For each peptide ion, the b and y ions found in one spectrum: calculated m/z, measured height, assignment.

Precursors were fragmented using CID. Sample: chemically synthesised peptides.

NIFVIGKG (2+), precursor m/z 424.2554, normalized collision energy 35
228.134 [34.0%] = b(2),
261.156 [7.0%] = y(3),
367.234 [2.0%] = y(7)++,
374.240 [8.0%] = y(4),
375.203 [10.0%] = b(3),
386.739 [23.0%] = b(7)++,
473.308 [12.0%] = y(5),
474.271 [10.0%] = b(4),
587.355 [6.0%] = b(5),
620.377 [100.0%] = y(6),
644.377 [2.0%] = b(6)

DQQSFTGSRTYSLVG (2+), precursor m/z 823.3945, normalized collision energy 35
375.224 [1.0%] = y(4),
538.287 [1.0%] = y(5),
606.252 [1.0%] = b(5),
636.286 [4.0%] = b(11)++,
637.822 [2.0%] = y(12)++,
639.335 [2.0%] = y(6),
679.802 [5.0%] = b(12)++,
701.852 [3.0%] = y(13)++,
707.299 [2.0%] = b(6),
736.344 [52.0%] = b(13)++,
764.321 [2.0%] = b(7),
765.881 [1.0%] = y(14)++,
785.878 [100.0%] = b(14)++,
795.436 [2.0%] = y(7),
882.468 [1.0%] = y(8),
939.489 [3.0%] = y(9),
1007.454 [3.0%] = b(9),
1040.537 [4.0%] = y(10),
1108.502 [3.0%] = b(10),
1187.605 [1.0%] = y(11),
1271.565 [7.0%] = b(11),
1274.638 [2.0%] = y(12),
1358.597 [2.0%] = b(12),
1471.681 [2.0%] = b(13)

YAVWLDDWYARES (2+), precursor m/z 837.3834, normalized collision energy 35
334.176 [6.0%] = b(3),
391.194 [16.0%] = y(3),
462.231 [19.0%] = y(4),
463.704 [5.0%] = y(7)++,
520.255 [9.0%] = b(4),
521.217 [4.0%] = y(8)++,
577.759 [2.0%] = y(9)++,
625.294 [22.0%] = y(5),
633.340 [14.0%] = b(5),
670.799 [12.0%] = y(10)++,
720.341 [50.0%] = b(11)++,
748.366 [23.0%] = b(6),
755.852 [1.0%] = y(12)++,
784.862 [100.0%] = b(12)++,
811.373 [14.0%] = y(6),
863.393 [7.0%] = b(7),
926.400 [11.0%] = y(7),
1041.427 [38.0%] = y(8),
1049.473 [13.0%] = b(8),
1154.511 [25.0%] = y(9),
1212.536 [13.0%] = b(9),
1283.573 [10.0%] = b(10),
1340.591 [24.0%] = y(10),
1439.659 [13.0%] = y(11)

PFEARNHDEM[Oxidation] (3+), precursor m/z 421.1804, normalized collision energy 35
166.053 [19.0%] = y(1),
245.128 [9.5%] = b(2),
295.096 [9.5%] = y(2),
374.171 [9.5%] = b(3),
410.123 [33.3%] = y(3),
426.709 [4.8%] = b(7)++,
445.208 [23.8%] = b(4),
484.223 [100.0%] = b(8)++,
509.206 [38.1%] = y(8)++,
548.744 [66.7%] = b(9)++,
582.741 [42.8%] = y(9)++

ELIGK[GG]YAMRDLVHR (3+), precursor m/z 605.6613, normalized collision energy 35
175.119 [2.0%] = y(1),
243.134 [9.2%] = b(2),
262.669 [2.0%] = y(4)++,
312.178 [6.1%] = y(2),
320.182 [3.1%] = y(5)++,
356.218 [4.1%] = b(3),
398.233 [9.2%] = y(6)++,
411.246 [14.3%] = y(3),
413.239 [7.1%] = b(4),
445.243 [1.0%] = b(7)++,
463.753 [12.2%] = y(7)++,
499.272 [22.4%] = y(8)++,
524.330 [4.1%] = y(4),
580.803 [100.0%] = y(9)++,
588.813 [5.1%] = b(9)++,
639.357 [6.1%] = y(5),
655.377 [2.0%] = b(5),
701.872 [11.2%] = y(10)++,
702.869 [10.2%] = b(11)++,
730.383 [71.4%] = y(11)++,
752.403 [4.1%] = b(12)++,
786.925 [29.6%] = y(12)++,
795.458 [3.1%] = y(6),
818.441 [2.0%] = b(6),
820.932 [5.1%] = b(13)++,
843.467 [4.1%] = y(13)++,
889.478 [2.0%] = b(7)

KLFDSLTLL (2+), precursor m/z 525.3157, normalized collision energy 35
242.186 [4.1%] = b(2),
245.186 [25.5%] = y(2),
346.234 [12.2%] = y(3),
389.255 [7.1%] = b(3),
403.226 [4.1%] = b(7)++,
459.318 [29.6%] = y(4),
504.282 [8.2%] = b(4),
546.350 [4.1%] = y(5),
591.314 [5.1%] = b(5),
661.377 [5.1%] = y(6),
704.398 [24.5%] = b(6),
805.445 [58.2%] = b(7),
808.445 [5.1%] = y(7),
918.529 [100.0%] = b(8)